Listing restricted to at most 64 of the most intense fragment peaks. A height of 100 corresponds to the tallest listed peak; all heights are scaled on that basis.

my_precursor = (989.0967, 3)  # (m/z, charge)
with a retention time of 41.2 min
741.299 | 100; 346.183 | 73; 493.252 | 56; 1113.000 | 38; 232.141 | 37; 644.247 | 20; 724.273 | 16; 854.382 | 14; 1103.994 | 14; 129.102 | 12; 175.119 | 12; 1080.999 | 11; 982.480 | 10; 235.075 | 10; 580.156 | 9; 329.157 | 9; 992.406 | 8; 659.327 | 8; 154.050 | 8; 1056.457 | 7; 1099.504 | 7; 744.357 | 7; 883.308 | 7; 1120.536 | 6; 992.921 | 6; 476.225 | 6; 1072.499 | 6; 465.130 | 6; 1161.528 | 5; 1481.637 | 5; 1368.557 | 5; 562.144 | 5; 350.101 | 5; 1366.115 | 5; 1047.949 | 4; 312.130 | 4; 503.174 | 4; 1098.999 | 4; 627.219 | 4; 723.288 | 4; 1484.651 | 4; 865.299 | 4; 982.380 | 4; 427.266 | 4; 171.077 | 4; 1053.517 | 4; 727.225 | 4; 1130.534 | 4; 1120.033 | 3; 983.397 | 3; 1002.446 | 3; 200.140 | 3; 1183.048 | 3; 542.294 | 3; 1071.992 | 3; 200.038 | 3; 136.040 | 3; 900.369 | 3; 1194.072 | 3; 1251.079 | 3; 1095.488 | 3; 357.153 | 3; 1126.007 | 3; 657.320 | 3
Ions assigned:
175.119 y1 +R
232.141 y2 +G
346.183 y3 +N
493.252 y4 +F
644.247 y5 +C(+47.98)
741.299 y6 +P
854.382 y7 +L
982.480 y8 +K
1053.517 y9 +A
1484.651 y13
1120.033 y20 2+
1251.079 y22 2+ +DF
1366.115 y24 2+ +DD
235.075 b2 +SM(+15.99)
350.101 b3 +D
465.130 b4 +D
580.156 b5 +D
727.225 b6 +F
883.308 b8 +GV
982.380 b9 +V
1368.557 b12 +KEE
1481.637 b13 +I
992.406 b18 2+
1056.457 b19 2+ +K
1113.000 b20 2+ +L
1161.528 b21 2+ +P
329.157 y3-NH3
476.225 y4-NH3
627.219 y5-NH3
724.273 y6-NH3
171.077 b2-CH4SO
562.144 b5-H2O
865.299 b8-H2O
983.397 b18-H2O 2+
1047.949 b19-NH3 2+
1103.994 b20-H2O 2+
200.140 internal AK
427.266 internal NAKL
1120.536 y20 2+ isotope
Suggested sequence: SM(+15.99)DDDFGVVKEEISDDNAKLPC(+47.98)FNGR
Est. probability: 0.90
Calculated monoisotopic mass: 2964.2753 Da
Matched intensity: 82%
Protein: Segment polarity protein dishevelled homolog DVL-3 (DVL3, Q92997)
Residues: 48-73
Organism: Homo sapiens
Order not shown by the fragments: S1-M2, G7-V8, K10-E12, S14-N17

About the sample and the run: Species: Homo sapiens. The sample: strain: HEK293; material: immunoprecipitated FLAG-DVL3 gel band from cells; genotype: FLAG-DVL3 overexpression; extract: TiO2 phosphopeptide enrichment; method: nanoLC-MS/MS DDA HCD, 65 min gradient. Proteins were cut into peptides with trypsin. Ions fragmented via HCD.